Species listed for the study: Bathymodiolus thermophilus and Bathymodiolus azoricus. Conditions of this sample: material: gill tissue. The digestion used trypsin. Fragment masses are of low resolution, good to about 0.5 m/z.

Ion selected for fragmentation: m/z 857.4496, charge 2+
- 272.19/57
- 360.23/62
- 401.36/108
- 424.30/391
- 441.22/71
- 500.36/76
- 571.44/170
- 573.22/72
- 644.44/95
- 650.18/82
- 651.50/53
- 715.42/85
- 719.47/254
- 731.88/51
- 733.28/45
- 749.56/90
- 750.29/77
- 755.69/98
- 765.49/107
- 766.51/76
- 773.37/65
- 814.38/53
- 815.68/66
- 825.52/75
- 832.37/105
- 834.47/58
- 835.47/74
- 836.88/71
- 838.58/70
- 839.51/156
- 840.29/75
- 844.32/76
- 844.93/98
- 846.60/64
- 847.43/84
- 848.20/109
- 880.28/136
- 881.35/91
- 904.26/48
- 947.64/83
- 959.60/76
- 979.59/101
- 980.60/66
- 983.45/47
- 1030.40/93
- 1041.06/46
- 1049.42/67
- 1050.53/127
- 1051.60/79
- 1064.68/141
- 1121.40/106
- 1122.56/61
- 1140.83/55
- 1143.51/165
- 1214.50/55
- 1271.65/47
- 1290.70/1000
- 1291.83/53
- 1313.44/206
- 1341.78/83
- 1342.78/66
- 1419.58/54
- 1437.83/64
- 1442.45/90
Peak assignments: 1290.70 (y12), 424.30 (b3), 719.47 (y13²⁺ or a6), 1313.44 (b12), 571.44 (y5), 1143.51 (b10), 1064.68 (y10), 848.20 (p-H2O²⁺), 401.36 (y3), 1030.40 (b9), 650.18 (b5), 500.36 (y4), 959.60 (b8), 1437.83 (y13), 272.19 (y2), 1214.50 (b11), 1291.83 (y12 iso1)
Candidate: M(ox)EFPEPVIALAVEPR
Confidence: 99%
Other possibilities: -
Elemental formula: C78H124N18O23S | Calculated mass: 1712.8807 Da | Bonds covered: 9 of 14 | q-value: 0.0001 | Stretches of unproven order: M1-E2, P4-E5, P6-I8, P14-R15